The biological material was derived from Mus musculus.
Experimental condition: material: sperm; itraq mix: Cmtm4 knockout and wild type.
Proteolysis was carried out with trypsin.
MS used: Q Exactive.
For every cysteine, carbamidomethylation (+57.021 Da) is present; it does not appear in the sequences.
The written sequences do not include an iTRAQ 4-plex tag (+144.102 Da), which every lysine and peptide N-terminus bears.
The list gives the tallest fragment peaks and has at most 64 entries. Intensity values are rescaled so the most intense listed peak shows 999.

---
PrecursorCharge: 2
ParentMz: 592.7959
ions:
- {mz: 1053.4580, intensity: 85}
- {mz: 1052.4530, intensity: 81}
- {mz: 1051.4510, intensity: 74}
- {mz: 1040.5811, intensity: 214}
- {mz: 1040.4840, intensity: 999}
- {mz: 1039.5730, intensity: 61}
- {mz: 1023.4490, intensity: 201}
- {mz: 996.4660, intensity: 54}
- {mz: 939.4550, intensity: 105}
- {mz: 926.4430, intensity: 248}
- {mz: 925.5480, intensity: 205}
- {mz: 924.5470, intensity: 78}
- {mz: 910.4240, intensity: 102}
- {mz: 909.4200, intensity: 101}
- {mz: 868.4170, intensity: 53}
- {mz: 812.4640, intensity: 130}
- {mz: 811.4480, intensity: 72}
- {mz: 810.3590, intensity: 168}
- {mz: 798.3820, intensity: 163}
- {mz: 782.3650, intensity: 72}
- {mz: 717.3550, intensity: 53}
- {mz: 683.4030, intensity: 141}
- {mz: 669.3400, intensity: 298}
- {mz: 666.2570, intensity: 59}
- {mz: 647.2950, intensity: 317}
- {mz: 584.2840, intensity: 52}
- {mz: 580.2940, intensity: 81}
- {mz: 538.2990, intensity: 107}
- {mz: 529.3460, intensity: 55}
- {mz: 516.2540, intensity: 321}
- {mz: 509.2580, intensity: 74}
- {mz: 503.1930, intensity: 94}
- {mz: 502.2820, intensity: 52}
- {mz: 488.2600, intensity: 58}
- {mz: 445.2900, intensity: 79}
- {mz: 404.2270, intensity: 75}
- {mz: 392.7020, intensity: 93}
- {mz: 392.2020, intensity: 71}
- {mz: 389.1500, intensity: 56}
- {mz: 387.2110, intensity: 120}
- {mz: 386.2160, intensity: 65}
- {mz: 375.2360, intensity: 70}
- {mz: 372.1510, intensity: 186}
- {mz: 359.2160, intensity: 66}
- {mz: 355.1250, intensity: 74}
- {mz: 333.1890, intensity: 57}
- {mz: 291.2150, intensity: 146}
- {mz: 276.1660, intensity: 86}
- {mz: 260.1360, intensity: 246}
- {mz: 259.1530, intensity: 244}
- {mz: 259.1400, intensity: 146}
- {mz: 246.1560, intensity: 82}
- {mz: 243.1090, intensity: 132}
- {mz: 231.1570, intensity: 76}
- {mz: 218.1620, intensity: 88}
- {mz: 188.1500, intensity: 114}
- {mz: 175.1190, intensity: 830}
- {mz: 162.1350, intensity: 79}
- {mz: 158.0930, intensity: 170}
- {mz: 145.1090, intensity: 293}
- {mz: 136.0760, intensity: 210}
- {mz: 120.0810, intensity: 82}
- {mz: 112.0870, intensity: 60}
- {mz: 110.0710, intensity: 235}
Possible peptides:
* NQEMYVTR (99%)
Elemental formula: C47[13C]3H81N14[15N]O16S
Calculated mass: 1183.5777 Da
Bond coverage: 7 of 7
Neutral mass: 1183.577 Da
Termini: one end was not made by the enzyme
Stretches of unproven order: none
Assigned peaks:
* 112.0870 = immonium R-NH3
* 136.0760 = immonium Y
* 145.1090 = whole tag
* 158.0930 = y1-NH3
* 175.1190 = y1
* 231.1570 = a1
* 259.1400 = y2-NH3
* 259.1530 = b1
* 276.1660 = y2
* 359.2160 = a2
* 375.2360 = y3
* 387.2110 = b2
* 389.1500 = internal-QEM
* 488.2600 = a3
* 516.2540 = b3
* 538.2990 = y4
* 584.2840 = parent-NH3++
* 647.2950 = b4
* 669.3400 = y5
* 782.3650 = a5
* 798.3820 = y6
* 810.3590 = b5
* 909.4200 = b6
* 910.4240 = b6 isotope
* 926.4430 = y7